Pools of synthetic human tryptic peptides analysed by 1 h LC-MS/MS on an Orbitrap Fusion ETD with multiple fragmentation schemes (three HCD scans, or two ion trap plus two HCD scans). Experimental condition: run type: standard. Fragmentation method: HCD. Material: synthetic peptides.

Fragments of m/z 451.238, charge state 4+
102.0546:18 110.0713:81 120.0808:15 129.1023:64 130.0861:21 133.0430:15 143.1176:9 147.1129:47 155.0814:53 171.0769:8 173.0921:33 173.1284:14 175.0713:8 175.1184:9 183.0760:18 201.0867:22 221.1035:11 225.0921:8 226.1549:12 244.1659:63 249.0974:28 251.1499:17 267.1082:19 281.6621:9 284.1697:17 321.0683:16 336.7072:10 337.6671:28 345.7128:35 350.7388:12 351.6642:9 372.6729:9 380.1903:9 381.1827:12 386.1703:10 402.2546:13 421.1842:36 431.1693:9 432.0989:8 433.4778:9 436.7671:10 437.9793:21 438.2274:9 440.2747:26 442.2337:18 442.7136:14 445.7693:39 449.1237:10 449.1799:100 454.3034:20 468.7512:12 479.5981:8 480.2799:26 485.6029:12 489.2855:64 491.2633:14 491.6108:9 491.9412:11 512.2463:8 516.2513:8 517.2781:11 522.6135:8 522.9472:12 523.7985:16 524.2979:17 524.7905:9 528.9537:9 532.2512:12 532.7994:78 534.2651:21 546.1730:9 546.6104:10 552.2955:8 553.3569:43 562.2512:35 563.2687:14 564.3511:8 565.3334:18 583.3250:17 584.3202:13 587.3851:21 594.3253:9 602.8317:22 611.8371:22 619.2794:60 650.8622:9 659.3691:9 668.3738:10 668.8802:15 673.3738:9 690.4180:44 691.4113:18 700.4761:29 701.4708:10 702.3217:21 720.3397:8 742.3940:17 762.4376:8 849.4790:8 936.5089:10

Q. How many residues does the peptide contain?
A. Residues: 16.

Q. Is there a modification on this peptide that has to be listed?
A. None.

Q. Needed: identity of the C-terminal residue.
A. K = lysine.

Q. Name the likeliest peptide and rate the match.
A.
- EAEHLGTSSSLHLRHK [near certain, 99%]

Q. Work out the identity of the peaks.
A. a1 (102.0546) | Imm-H (110.0713) | y1-H2O (129.1023) | y1-NH3 (130.0861) | y1 (147.1129) | a2 (173.0921) | internal SS (175.0713) | b2-H2O (183.0760) | b2 (201.0867) | b4-H2O^2 (225.0921) | internal EH-H2O (249.0974) | internal HL (251.1499) | internal EH (267.1082) | y2 (284.1697) | y5^2 (345.7128) | internal EHL (380.1903) | y6^2 (402.2546) | y7-H2O^2 (436.7671) | y3 (440.2747) | y7^2 (445.7693) | b4-H2O (449.1799) | y8-H2O^2 (480.2799) | y8^2 (489.2855) | y13^3 (491.6108) | y13^3+i (491.9412) | y9-H2O^2 (523.7985) | y9-NH3^2 (524.2979) | y9^2 (532.7994) | y4 (553.3569) | y10^2 (583.3250) | y11-H2O^2 (602.8317) | y11^2 (611.8371) | b6-H2O (619.2794) | y12-H2O^2 (659.3691) | y12^2 (668.3738) | y12^2+i (668.8802) | y5 (690.4180) | b7-H2O (720.3397)

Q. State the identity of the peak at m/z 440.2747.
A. You are looking at y3 at m/z 440.2747, which corresponds to the last 3 residues (RHK), charge 1+.

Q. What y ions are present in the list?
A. y1, y2, y3, y4, y5, y6, y7, y8, y9, y10, y11, y12 and y13.